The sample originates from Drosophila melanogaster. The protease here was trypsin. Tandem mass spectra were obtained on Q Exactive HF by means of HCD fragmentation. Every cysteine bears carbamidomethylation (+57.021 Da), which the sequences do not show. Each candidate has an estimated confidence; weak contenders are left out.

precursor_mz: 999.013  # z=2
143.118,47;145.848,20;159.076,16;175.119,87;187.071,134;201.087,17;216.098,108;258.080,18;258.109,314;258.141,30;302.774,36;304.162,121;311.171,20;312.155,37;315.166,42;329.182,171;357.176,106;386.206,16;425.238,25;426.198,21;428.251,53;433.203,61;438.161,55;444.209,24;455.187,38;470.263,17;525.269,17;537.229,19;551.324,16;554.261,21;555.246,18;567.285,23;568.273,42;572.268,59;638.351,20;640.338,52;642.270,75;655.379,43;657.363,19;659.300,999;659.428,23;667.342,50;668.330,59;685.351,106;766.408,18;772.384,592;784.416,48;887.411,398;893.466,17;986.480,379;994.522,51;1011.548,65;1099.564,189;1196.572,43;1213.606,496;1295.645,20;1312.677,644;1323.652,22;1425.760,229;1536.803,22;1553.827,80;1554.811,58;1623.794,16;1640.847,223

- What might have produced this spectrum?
  GEAVSQIVNLVDIPEEER
Estimated confidence: very strong, 99%

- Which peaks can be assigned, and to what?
  a2 at 159.076 | y1 at 175.119 | b2 at 187.071 | internal EA at 201.087 | internal SQ at 216.098 | b3 at 258.109 | y2 at 304.162 | internal VSQ at 315.166 | a4 at 329.182 | b4 at 357.176 | internal AVSQ at 386.206 | internal VDIP at 425.238 | b5-H2O at 426.198 | internal VSQI at 428.251 | y3 at 433.203 | b5 at 444.209 | b6-H2O at 554.261 | b6-NH3 at 555.246 | b6 at 572.268 | y5-NH3 at 642.270 | y5 at 659.300 | b7-H2O at 667.342 | b7-NH3 at 668.330 | b7 at 685.351 | b8-H2O at 766.408 | y6 at 772.384 | b8 at 784.416 | y7 at 887.411 | y8 at 986.480 | b10-NH3 at 994.522 | b10 at 1011.548 | y9 at 1099.564 | y10-NH3 at 1196.572 | y10 at 1213.606 | y11-NH3 at 1295.645 | y11 at 1312.677 | y12 at 1425.760 | y13-NH3 at 1536.803 | y13 at 1553.827 | y14 at 1640.847

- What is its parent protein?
  Bent, isoform F (bt, D1YSG0), residues 724 to 741 (shared; other genes: 4).

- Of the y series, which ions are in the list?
  y1, y2, y3, y5, y6, y7, y8, y9, y10, y11, y12, y13 and y14.

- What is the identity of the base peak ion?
  At m/z 659.300: y5, corresponding to the last 5 residues (PEEER), charge 1+.

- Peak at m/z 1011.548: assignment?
  The signal at m/z 1011.548 corresponds to b10, namely the first 10 residues (GEAVSQIVNL), charge 1+.